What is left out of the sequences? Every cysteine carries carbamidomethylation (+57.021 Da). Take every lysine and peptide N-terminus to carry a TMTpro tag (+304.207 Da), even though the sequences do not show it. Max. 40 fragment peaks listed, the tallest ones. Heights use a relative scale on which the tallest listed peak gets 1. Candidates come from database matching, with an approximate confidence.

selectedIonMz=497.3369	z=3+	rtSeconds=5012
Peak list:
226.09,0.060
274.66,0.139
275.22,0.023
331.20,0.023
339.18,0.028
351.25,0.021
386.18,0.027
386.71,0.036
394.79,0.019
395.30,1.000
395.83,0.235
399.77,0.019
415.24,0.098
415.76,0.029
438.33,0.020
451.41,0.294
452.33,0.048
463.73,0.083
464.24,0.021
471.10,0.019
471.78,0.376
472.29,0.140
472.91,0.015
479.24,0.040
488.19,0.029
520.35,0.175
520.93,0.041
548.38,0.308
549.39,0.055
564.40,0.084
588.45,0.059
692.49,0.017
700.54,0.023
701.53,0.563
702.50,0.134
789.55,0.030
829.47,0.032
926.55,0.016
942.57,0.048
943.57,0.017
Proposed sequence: VQAILPLK
Assignment confidence: 90%
Could also be: none close
Molecular formula: C58[13C]14H126N12[15N]4O16
Calculated monoisotopic mass: 1488.9889 Da
Bond coverage: 3 of 7
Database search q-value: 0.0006
From protein: histidine kinase (J4032_27115, A0ABY3WPS2)
Organism: Streptomyces formicae
Order not shown by the fragments: V1-L5
Ions assigned:
m/z 226.09: y1^2
m/z 331.20: y3^2
m/z 415.24: b5^2
m/z 451.41: y1
m/z 452.33: y1 iso1
m/z 463.73: b6^2
m/z 520.35: b7^2
m/z 564.40: y2
m/z 829.47: b5
m/z 926.55: b6

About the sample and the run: This sample is of Streptomyces formicae origin. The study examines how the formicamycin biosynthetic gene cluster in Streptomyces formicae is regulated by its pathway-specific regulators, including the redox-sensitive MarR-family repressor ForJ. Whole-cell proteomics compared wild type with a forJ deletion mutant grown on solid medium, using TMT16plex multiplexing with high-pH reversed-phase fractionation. The sample: material: whole-cell biomass; medium: SFM agar; time: 5 days growth. The protein sample was treated with trypsin for digestion. Acquired on Orbitrap Eclipse with CID. MS2 resolution: low (0.5 m/z tolerance).